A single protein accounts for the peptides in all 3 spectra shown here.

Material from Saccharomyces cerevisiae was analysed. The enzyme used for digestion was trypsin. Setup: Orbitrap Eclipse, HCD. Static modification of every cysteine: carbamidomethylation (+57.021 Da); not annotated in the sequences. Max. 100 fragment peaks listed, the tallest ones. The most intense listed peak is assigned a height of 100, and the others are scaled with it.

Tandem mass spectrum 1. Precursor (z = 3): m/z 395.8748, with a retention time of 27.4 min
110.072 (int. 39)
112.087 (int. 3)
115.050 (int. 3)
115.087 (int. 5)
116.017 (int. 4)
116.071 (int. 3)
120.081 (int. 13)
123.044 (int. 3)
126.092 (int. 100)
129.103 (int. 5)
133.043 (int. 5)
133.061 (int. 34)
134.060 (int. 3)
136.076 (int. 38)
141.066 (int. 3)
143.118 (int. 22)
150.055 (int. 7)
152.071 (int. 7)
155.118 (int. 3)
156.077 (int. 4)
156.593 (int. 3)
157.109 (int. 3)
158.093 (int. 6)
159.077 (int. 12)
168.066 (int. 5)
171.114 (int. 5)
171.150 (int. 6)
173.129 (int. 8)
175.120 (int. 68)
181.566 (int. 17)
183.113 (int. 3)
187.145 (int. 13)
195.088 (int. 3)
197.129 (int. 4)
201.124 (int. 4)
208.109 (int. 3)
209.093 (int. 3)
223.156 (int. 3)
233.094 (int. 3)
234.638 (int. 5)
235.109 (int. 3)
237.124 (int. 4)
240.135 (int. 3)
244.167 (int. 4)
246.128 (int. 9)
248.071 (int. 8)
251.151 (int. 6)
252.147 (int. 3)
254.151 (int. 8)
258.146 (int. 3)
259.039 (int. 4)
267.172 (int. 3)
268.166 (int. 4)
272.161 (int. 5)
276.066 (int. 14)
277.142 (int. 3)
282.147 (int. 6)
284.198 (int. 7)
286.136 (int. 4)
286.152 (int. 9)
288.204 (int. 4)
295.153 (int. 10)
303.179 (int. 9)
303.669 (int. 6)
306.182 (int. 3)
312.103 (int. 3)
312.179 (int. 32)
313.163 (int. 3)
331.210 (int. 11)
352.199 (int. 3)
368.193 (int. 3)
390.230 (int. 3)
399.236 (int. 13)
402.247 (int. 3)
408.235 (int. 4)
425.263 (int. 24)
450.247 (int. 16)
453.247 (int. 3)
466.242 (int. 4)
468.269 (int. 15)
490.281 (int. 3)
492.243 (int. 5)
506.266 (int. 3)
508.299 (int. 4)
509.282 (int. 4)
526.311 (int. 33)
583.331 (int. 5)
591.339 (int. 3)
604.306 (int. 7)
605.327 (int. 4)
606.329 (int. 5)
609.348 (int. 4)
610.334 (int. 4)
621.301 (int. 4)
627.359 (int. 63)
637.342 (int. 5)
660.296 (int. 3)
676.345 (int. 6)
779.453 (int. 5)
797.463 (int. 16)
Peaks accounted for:
  126.092 immonium K(ac)-17
  175.120 y1
  627.359 y5
  110.072 immonium H
  526.311 y4
  312.179 y2
  425.263 y3
  143.118 immonium K(ac)
  797.463 y6
  276.066 b2
  399.236 y6^2+
  295.153 y2-17
  248.071 a2
  158.093 y1-17
  779.453 y6-18
  133.043 immonium C(cam)
  609.348 y5-18
  610.334 y5-17
  508.299 y4-18
  408.235 y3-17
  509.282 y4-17
  390.230 y6-18^2+
  156.593 y2^2+
  112.087 immonium R-17
  352.199 int. TLH
  157.109 y1-18
  453.247 int. TTLH
Potential peptides: {"DCLK(+42.01)TTLHR": 0.99}

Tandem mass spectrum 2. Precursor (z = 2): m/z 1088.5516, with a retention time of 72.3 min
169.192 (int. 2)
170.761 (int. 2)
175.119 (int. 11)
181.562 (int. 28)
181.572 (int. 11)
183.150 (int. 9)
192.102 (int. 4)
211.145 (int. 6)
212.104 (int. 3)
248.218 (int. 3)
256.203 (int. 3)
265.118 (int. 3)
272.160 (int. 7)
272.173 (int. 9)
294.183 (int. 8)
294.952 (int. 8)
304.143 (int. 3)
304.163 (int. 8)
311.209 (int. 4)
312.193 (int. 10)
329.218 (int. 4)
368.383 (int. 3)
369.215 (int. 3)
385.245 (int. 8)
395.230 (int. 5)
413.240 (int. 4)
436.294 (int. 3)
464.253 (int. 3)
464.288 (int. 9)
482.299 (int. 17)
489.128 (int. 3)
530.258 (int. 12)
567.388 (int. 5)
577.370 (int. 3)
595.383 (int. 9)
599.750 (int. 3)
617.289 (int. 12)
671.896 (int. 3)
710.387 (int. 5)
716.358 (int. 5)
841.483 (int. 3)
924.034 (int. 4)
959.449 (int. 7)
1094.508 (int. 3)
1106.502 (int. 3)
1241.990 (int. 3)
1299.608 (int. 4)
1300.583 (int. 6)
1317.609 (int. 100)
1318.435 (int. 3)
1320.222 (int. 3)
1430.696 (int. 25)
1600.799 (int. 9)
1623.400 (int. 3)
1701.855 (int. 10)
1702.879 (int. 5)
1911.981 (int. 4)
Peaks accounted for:
  1317.609 y11
  1430.696 y12
  482.299 int. PLTK(+42.01)
  530.258 y4
  617.289 y5
  175.119 y1
  1701.855 y14
  312.193 int. TPL
  183.150 int. PL-28
  1600.799 y13
  595.383 int. PLTK(+42.01)L
  385.245 int. LTK(+42.01)
  294.183 int. TPL-18
  304.163 y2
  272.160 int. TK(+42.01)
  959.449 y8
  1300.583 y11-17
  211.145 int. PL
  716.358 y6
  1911.981 y16
  413.240 int. TPLT
  1299.608 y11-18
  841.483 b7-18
  1106.502 y9
  265.118 b2
  212.104 int. PN
Potential peptides: {"YTPLTK(+42.01)LPNFNEVSPEER": 0.99}

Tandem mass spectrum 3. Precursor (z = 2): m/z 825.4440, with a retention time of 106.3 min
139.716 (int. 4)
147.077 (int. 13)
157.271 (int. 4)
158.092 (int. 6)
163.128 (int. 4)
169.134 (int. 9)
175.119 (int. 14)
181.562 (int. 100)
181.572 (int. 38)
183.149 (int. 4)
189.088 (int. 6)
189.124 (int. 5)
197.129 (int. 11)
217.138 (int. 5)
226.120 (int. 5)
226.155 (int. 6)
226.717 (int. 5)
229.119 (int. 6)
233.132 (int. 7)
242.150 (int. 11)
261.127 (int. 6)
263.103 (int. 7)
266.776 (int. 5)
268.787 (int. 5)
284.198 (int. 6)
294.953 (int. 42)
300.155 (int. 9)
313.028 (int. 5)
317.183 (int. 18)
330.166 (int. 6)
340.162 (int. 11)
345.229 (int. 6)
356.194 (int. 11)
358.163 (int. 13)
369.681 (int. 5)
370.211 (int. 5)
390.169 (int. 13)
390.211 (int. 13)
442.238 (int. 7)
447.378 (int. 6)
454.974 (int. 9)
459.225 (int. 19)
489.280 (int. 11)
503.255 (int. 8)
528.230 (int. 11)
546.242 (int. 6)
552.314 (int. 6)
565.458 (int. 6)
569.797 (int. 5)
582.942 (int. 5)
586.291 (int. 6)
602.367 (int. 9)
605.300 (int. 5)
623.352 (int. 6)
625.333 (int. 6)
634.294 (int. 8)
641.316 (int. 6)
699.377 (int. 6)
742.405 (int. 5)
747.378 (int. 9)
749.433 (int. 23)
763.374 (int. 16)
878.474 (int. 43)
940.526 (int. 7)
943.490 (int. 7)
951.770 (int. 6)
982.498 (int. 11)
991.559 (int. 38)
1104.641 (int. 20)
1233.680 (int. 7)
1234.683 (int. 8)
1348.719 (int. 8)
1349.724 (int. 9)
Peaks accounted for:
  878.474 y7
  991.559 y8
  749.433 y6
  1104.641 y9
  175.119 y1
  390.211 y3
  358.163 int. LDE
  489.280 y4
  528.230 b5-18
  602.367 y5
  1349.724 y11 isotope
  1234.683 y10 isotope
  1348.719 y11
  1233.680 y10
  330.166 int. TLD
  546.242 b5
  158.092 y1-17
  189.088 b2
  641.316 b6-18
Potential peptides: {"STLDELIEFLVTNR": 0.99}

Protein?
Serine/threonine-protein phosphatase 2A 56 kDa regulatory subunit delta isoform (RTS1, P38903).

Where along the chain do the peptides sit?
YTPLTKLPNFNEVSPEER (271-288), STLDELIEFLVTNR (320-333), DCLKTTLHR (429-437).

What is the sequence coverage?
41/757 residues (5%).